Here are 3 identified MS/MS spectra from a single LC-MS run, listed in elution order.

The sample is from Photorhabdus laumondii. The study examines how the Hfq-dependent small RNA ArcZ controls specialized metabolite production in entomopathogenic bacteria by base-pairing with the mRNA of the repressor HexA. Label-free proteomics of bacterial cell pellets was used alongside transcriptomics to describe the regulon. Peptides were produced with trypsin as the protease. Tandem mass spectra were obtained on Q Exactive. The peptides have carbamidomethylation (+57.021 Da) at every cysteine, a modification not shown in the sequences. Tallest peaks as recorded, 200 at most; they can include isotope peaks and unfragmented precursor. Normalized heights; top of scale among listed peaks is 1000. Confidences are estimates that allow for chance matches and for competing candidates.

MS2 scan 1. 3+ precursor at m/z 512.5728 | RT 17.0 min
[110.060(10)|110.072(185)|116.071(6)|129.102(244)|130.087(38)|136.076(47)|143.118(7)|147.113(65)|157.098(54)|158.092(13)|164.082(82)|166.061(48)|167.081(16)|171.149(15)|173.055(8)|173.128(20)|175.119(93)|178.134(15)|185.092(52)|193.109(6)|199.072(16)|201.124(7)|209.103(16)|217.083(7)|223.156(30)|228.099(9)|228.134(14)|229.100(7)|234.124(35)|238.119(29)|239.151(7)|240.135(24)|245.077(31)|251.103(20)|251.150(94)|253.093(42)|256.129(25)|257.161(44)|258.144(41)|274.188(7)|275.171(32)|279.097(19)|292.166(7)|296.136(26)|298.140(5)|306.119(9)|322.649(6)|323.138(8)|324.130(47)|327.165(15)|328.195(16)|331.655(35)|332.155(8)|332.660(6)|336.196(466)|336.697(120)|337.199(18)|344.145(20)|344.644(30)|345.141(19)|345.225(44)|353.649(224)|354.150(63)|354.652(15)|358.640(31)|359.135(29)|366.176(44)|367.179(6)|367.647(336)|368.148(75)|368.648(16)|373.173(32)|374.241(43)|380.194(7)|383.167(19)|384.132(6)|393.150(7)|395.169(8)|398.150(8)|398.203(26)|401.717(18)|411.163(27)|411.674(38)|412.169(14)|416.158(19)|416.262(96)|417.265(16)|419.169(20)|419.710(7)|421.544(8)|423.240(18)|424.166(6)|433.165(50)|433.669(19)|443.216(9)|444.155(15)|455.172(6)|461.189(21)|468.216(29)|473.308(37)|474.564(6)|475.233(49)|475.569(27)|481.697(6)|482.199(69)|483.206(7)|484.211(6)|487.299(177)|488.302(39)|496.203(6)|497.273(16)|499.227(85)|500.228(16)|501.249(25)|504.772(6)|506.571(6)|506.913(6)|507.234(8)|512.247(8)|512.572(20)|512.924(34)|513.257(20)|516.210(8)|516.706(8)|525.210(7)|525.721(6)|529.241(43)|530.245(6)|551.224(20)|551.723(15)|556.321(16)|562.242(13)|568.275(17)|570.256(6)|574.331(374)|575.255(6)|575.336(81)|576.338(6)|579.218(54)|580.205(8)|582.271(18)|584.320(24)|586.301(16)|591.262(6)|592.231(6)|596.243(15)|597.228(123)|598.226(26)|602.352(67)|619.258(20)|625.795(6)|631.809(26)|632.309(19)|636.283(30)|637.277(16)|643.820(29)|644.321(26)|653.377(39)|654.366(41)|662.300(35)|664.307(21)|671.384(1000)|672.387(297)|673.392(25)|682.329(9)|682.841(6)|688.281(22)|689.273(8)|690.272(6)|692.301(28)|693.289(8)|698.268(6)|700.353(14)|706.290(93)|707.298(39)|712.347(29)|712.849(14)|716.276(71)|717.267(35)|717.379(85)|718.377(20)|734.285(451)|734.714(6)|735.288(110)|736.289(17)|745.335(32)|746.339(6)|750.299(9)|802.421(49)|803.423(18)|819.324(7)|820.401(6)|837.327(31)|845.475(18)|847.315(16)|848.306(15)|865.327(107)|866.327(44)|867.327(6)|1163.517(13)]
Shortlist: {"N[Deamidated]GTHADHMPSAAAVR": "confident, 98%"}
Calculated monoisotopic mass: 1534.6947 Da | Intensity explained: 66% | Protein match: Killer protein of pyocin s3 (GPY51_13220, A0A6L9JLV3) | Organism: Photorhabdus laumondii
Fragment annotation: y(1) (175.12); y(2) (274.19); y(3) (345.23); y(4) (416.26); y(5) (487.30); y(6) (574.33); y(7) (671.38); y(7)^2 (336.20); y(8) (802.42); y(8)^2 (401.72); y(12)^2 (631.81); y(12)^3 (421.54); y(13)^2 (682.33); b(2) (173.06); b(4) (411.16); b(5) (482.20); b(6) (597.23); b(7) (734.29); b(7)^2 (367.65); b(8) (865.33); b(8)^2 (433.17); b(9)^2 (481.70); b(10)^2 (525.21); b(12)^2 (596.24); y(1)-NH3 (158.09); y(2)-NH3 (257.16); y(3)-NH3 (328.20); y(6)-H2O (556.32); y(7)-H2O (653.38); b(4)-H2O (393.15); b(6)-H2O (579.22); b(6)-NH3 (580.21); b(7)-H2O (716.28); b(7)-H2O^2 (358.64); b(7)-NH3^2 (359.14); b(8)-H2O (847.32); b(8)-NH3 (848.31); b(8)-H2O^2 (424.17); a(4) (383.17); a(7) (706.29); a(8) (837.33); prec-H2O^3 (506.57); prec^3 (512.57); internal-PS-CO (157.10); internal-PS-H2O (167.08); internal-PS (185.09); internal-HA (209.10); internal-MP (229.10); internal-PSA-H2O (238.12); internal-DH (253.09); internal-PSA (256.13); internal-GTH (296.14); internal-HAD (324.13); internal-PSAA (327.17); internal-GTHA (367.18); internal-DHM (384.13); internal-PSAAA (398.20); internal-ADHM (455.17); internal-HADH (461.19); internal-PSAAAV (497.27); immonium H (110.07); y(7)^2+i (336.70); y(7)^2+2i (337.20); b(7)^2+i (368.15); b(7)^2+2i (368.65); b(4)+i (412.17); y(4)+i (417.27); b(8)^2+i (433.67); b(5)+i (483.21); y(5)+i (488.30); prec-H2O^3+i (506.91); b(10)^2+i (525.72); y(6)+i (575.34); y(6)+2i (576.34); b(6)+i (598.23); y(12)^2+i (632.31); y(7)+i (672.39); y(7)+2i (673.39); y(13)^2+i (682.84); a(7)+i (707.30); b(7)-H2O+i (717.27); b(7)+i (735.29); b(7)+2i (736.29); y(8)+i (803.42); b(8)+i (866.33); b(8)+2i (867.33)

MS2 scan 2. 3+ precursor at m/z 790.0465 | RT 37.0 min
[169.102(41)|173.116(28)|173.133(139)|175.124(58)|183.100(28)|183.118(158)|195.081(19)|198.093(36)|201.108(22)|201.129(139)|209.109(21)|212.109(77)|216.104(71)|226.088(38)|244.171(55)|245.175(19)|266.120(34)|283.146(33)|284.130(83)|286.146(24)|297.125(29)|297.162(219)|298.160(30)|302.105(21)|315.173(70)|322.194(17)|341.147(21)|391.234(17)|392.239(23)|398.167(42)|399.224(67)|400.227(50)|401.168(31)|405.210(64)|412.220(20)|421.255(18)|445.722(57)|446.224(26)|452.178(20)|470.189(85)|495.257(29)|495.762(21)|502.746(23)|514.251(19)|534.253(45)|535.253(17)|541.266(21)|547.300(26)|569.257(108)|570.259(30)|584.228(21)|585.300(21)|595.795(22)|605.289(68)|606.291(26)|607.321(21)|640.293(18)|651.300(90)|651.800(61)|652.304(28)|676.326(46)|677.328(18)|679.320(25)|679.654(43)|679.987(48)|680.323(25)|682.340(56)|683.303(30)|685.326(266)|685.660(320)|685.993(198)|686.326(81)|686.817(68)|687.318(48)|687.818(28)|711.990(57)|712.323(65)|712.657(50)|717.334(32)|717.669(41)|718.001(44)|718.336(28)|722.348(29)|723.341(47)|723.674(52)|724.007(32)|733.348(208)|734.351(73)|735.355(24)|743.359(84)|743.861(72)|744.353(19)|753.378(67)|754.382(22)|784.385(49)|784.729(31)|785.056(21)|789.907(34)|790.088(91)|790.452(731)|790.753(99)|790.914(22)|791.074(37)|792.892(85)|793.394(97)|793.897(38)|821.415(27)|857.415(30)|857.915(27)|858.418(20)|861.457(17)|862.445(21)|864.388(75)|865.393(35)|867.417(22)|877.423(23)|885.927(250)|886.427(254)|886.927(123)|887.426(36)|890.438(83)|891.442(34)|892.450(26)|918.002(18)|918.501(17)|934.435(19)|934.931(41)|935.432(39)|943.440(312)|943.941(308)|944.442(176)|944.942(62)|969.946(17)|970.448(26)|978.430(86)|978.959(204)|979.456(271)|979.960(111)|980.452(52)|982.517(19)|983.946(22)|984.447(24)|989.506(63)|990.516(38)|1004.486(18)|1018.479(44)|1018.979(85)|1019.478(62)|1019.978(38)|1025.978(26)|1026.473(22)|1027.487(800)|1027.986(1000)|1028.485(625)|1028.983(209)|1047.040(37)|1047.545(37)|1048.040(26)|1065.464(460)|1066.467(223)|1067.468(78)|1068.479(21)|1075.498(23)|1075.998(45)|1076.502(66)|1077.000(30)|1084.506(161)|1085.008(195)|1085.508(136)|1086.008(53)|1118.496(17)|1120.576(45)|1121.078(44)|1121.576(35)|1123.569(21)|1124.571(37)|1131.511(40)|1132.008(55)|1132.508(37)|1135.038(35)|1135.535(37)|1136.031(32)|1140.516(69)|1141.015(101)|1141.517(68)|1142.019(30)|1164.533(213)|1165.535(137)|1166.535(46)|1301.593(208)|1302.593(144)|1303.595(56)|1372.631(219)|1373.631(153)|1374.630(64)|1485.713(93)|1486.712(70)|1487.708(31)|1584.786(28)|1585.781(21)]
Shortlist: {"VTNPAN[Deamidated]GEVIAHVSNMGAAETER": "confident, 99%"}
Calculated monoisotopic mass: 2367.1125 Da | Intensity explained: 70% | Protein match: Succinate-semialdehyde dehydrogenase (GPY51_03460, A0A6L9JMJ0) | Organism: Photorhabdus laumondii
Fragment annotation: y(3) (405.21); y(4) (534.25); y(5) (605.29); y(6) (676.33); y(7) (733.35); y(8) (864.39); y(9) (978.43); y(10) (1065.46); y(11) (1164.53); y(12) (1301.59); y(12)^2 (651.30); y(13) (1372.63); y(13)^2 (686.82); y(14) (1485.71); y(14)^2 (743.36); y(15) (1584.79); y(15)^2 (792.89); y(16)^2 (857.42); y(17)^2 (885.93); y(18)^2 (943.44); y(19)^2 (978.96); y(20)^2 (1027.49); y(20)^3 (685.33); y(21)^2 (1084.51); y(21)^3 (723.34); y(22)^2 (1135.04); b(4) (412.22); y(2)-H2O (286.15); y(18)-H2O^2 (934.44); y(18)-NH3^2 (934.93); y(19)-H2O^2 (969.95); y(19)-NH3^2 (970.45); y(20)-H2O^2 (1018.48); y(20)-NH3^2 (1018.98); y(21)-H2O^2 (1075.50); y(21)-NH3^2 (1076.00); internal-PAN[Deamidated]G (341.15); internal-NPAN[Deamidated] (398.17); internal-GEVI (399.22); internal-N[Deamidated]GEV (401.17); internal-VIAH (421.26); internal-PAN[Deamidated]GE (470.19); internal-PAN[Deamidated]GEV (569.26); y(4)+i (535.25); internal-PAN[Deamidated]GEV+i (570.26); y(5)+i (606.29); y(12)^2+i (651.80); y(12)^2+2i (652.30); y(6)+i (677.33); y(20)^3+i (685.66); y(20)^3+2i (685.99); y(20)^3+3i (686.33); y(13)^2+i (687.32); y(13)^2+2i (687.82); y(21)^3+i (723.67); y(21)^3+2i (724.01); y(7)+i (734.35); y(7)+2i (735.36); y(14)^2+i (743.86); y(14)^2+2i (744.35); y(15)^2+i (793.39); y(15)^2+2i (793.90); y(16)^2+i (857.92); y(16)^2+2i (858.42); y(8)+i (865.39); y(17)^2+i (886.43); y(17)^2+2i (886.93); y(17)^2+3i (887.43); y(18)-NH3^2+i (935.43); y(18)^2+i (943.94); y(18)^2+2i (944.44); y(18)^2+3i (944.94); y(19)^2+i (979.46); y(19)^2+2i (979.96); y(19)^2+3i (980.45); y(20)-NH3^2+i (1019.48); y(20)-NH3^2+2i (1019.98); y(20)^2+i (1027.99); y(20)^2+2i (1028.49); y(20)^2+3i (1028.98); y(10)+i (1066.47); y(10)+2i (1067.47); y(10)+3i (1068.48); y(21)-NH3^2+i (1076.50); y(21)-NH3^2+2i (1077.00); y(21)^2+i (1085.01); y(21)^2+2i (1085.51); y(21)^2+3i (1086.01); y(22)^2+i (1135.54); y(22)^2+2i (1136.03); y(11)+i (1165.54); y(11)+2i (1166.54); y(12)+i (1302.59); y(12)+2i (1303.60); y(13)+i (1373.63); y(13)+2i (1374.63); y(14)+i (1486.71); y(14)+2i (1487.71); y(15)+i (1585.78)

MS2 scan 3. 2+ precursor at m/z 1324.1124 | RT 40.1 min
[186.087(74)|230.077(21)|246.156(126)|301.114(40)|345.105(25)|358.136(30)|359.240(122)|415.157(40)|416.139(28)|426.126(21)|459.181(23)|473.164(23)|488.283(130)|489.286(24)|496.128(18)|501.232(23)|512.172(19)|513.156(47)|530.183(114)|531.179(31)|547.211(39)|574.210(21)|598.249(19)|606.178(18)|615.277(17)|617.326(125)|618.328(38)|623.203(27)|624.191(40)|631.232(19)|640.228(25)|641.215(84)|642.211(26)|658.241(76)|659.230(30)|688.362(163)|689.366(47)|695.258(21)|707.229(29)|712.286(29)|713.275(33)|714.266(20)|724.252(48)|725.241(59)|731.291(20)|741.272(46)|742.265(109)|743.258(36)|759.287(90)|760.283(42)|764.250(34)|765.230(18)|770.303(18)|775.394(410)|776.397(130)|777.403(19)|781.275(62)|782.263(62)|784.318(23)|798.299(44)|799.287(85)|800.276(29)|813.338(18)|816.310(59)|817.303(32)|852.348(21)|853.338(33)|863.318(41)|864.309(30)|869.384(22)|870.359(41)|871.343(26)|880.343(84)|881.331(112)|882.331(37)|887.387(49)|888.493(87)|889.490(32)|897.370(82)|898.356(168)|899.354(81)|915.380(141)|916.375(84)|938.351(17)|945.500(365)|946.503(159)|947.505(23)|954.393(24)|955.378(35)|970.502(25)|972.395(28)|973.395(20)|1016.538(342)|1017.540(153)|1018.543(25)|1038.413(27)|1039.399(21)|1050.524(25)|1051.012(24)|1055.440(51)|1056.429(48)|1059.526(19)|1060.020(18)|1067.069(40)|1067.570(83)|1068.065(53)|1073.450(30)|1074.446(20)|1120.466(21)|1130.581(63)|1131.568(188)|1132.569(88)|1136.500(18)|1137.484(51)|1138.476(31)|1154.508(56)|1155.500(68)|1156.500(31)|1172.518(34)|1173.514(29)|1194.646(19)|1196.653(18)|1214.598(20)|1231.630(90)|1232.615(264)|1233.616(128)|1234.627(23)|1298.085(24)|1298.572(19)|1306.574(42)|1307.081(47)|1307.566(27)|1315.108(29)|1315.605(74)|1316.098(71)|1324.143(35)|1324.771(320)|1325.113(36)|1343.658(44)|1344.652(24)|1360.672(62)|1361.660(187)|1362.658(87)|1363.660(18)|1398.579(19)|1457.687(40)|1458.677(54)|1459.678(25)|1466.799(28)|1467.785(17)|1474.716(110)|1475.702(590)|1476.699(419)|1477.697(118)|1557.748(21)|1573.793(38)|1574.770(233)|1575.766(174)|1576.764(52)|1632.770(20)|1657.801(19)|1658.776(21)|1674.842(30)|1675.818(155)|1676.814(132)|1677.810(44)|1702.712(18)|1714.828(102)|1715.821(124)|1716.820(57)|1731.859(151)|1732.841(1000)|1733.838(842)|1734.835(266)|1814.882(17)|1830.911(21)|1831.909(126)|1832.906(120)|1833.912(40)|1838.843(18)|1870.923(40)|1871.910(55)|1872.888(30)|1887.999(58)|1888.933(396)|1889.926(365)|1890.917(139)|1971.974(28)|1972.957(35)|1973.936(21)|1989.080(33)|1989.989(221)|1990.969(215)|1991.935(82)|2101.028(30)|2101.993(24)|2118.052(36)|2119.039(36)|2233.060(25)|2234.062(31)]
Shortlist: {"NADNDQTGVGTVNETN[Deamidated]AGLSAEELAR": "fairly confident, 95%"}
Calculated monoisotopic mass: 2646.2005 Da | Intensity explained: 80% | Protein match: Peptidoglycan-associated lipoprotein (pal, A0A6L9JI69) | Organism: Photorhabdus laumondii
Fragment annotation: y(2) (246.16); y(3) (359.24); y(4) (488.28); y(5) (617.33); y(6) (688.36); y(7) (775.39); y(9) (945.50); y(10) (1016.54); y(11) (1131.57); y(12) (1232.62); y(13) (1361.66); y(14) (1475.70); y(15) (1574.77); y(16) (1675.82); y(17) (1732.84); y(18) (1831.91); y(19) (1888.93); y(20) (1989.99); y(21) (2118.05); y(21)^2 (1059.53); y(22) (2233.06); b(2) (186.09); b(3) (301.11); b(4) (415.16); b(5) (530.18); b(6) (658.24); b(7) (759.29); b(8) (816.31); b(9) (915.38); b(10) (972.40); b(11) (1073.45); b(12) (1172.52); b(17) (1702.71); y(12)-H2O (1214.60); y(13)-H2O (1343.66); y(14)-H2O (1457.69); y(14)-NH3 (1458.68); y(15)-NH3 (1557.75); y(16)-H2O (1657.80); y(16)-NH3 (1658.78); y(17)-H2O (1714.83); y(17)-NH3 (1715.82); y(18)-NH3 (1814.88); y(19)-H2O (1870.92); y(19)-NH3 (1871.91); y(20)-H2O (1971.97); y(21)-NH3 (2101.03); y(21)-H2O^2 (1050.52); y(21)-NH3^2 (1051.01); b(5)-H2O (512.17); b(5)-NH3 (513.16); b(6)-H2O (640.23); b(6)-NH3 (641.22); b(7)-H2O (741.27); b(7)-NH3 (742.27); b(8)-H2O (798.30); b(8)-NH3 (799.29); b(9)-H2O (897.37); b(9)-NH3 (898.36); b(10)-H2O (954.39); b(10)-NH3 (955.38); b(11)-H2O (1055.44); b(11)-NH3 (1056.43); b(12)-H2O (1154.51); b(12)-NH3 (1155.50); b(14)-NH3 (1398.58); a(7) (731.29); a(9) (887.39); prec-H2O^2 (1315.11); prec-NH3^2 (1315.61); internal-DN (230.08); internal-DND (345.11); internal-NDQ (358.14); internal-ADND (416.14); internal-NDQT (459.18); internal-DNDQ (473.16); y(4)+i (489.29); b(5)+i (531.18); y(5)+i (618.33); b(6)-NH3+i (642.21); y(6)+i (689.37); b(7)-NH3+i (743.26); b(7)+i (760.28); y(7)+i (776.40); y(7)+2i (777.40); b(8)+i (817.30); b(9)-NH3+i (899.35); b(9)+i (916.38); y(9)+i (946.50); y(9)+2i (947.51); b(10)+i (973.40); y(10)+i (1017.54); y(10)+2i (1018.54); y(21)^2+i (1060.02); b(11)+i (1074.45); y(11)+i (1132.57); b(12)-NH3+i (1156.50); b(12)+i (1173.51); y(12)+i (1233.62); y(12)+2i (1234.63); prec-NH3^2+i (1316.10); y(13)-H2O+i (1344.65); y(13)+i (1362.66); y(13)+2i (1363.66); y(14)-NH3+i (1459.68); y(14)+i (1476.70); y(14)+2i (1477.70); y(15)+i (1575.77); y(15)+2i (1576.76); y(16)+i (1676.81); y(16)+2i (1677.81); y(17)-NH3+i (1716.82); y(17)+i (1733.84); y(17)+2i (1734.84); y(18)+i (1832.91); y(18)+2i (1833.91); y(19)-NH3+i (1872.89); y(19)+i (1889.93); y(19)+2i (1890.92); y(20)-H2O+i (1972.96); y(20)-H2O+2i (1973.94); y(20)+i (1990.97); y(21)+i (2119.04); y(22)+i (2234.06)